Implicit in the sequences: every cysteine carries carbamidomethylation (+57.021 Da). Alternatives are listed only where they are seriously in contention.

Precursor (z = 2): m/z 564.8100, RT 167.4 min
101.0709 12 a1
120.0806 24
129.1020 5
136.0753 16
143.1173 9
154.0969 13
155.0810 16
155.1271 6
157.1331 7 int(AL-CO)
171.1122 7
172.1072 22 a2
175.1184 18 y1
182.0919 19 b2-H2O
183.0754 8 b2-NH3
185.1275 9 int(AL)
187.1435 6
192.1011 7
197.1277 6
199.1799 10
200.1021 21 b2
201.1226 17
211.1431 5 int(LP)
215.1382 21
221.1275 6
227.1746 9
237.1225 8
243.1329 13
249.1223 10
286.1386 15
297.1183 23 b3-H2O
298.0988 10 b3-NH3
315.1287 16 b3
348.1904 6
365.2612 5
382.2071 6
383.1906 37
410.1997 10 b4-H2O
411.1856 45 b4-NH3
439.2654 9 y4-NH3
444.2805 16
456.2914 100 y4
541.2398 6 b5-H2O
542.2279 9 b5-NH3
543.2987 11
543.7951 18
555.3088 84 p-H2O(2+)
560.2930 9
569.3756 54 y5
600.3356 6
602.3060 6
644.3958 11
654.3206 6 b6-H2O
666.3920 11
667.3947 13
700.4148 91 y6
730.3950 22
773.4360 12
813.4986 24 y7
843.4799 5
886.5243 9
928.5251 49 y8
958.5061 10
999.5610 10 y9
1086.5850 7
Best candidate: QADIMLPALR isolated at M+1
Assignment confidence: probable
Modifications: none | Formula: C49H86N14O14S | Share of listed intensity explained: 60% | Taxon: Homo sapiens | Order not fixed by the main ion series: P7-L9

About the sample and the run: Origin (species): Homo sapiens. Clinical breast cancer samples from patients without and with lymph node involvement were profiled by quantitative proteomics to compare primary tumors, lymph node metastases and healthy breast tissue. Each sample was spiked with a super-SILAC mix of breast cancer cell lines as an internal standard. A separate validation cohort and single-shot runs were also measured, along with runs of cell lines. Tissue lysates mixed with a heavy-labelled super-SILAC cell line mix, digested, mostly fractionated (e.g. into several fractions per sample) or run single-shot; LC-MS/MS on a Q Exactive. The proteins were cleaved with trypsin. Fragmentation: HCD.